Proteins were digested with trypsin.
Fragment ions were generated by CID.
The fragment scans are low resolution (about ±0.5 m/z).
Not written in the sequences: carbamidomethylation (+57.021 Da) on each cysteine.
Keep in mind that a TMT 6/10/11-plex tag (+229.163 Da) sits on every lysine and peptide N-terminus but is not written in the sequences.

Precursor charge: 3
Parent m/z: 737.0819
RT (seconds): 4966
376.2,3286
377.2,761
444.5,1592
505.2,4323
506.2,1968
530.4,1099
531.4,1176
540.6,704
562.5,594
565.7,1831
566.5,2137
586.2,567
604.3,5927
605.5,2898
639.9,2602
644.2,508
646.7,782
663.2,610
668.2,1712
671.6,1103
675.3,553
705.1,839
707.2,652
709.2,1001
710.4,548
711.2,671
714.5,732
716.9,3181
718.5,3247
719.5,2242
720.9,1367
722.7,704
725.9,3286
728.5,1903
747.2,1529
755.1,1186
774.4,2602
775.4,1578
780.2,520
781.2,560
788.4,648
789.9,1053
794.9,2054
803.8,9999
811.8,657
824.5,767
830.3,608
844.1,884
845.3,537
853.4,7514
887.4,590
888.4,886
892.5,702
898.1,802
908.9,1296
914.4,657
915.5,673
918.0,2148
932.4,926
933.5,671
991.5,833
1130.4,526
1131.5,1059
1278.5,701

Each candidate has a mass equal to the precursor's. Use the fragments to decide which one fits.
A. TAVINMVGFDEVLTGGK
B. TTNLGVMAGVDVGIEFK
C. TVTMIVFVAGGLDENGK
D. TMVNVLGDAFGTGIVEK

D
The b and y ions that match come to 4 for A, 2 for B, 5 for C and 11 for D.

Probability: 0.99
Annotated peaks:
y1 376.2
y2 505.2
y3 604.3
y7 932.4
b4 675.3
b6 887.4
b8^2 530.4
b9 1130.4
b9^2 565.7
b11^2 668.2
b13^2 747.2
b14^2 803.8
b15^2 853.4
y3-H2O 586.2
y7-H2O 914.4
y7-NH3 915.5
y8-H2O^2 531.4
b15-H2O^2 844.1
y12^2 or b12^2 718.5
y5 or b5 774.4
y1 13C 377.2
y2 13C 506.2
y7 13C 933.5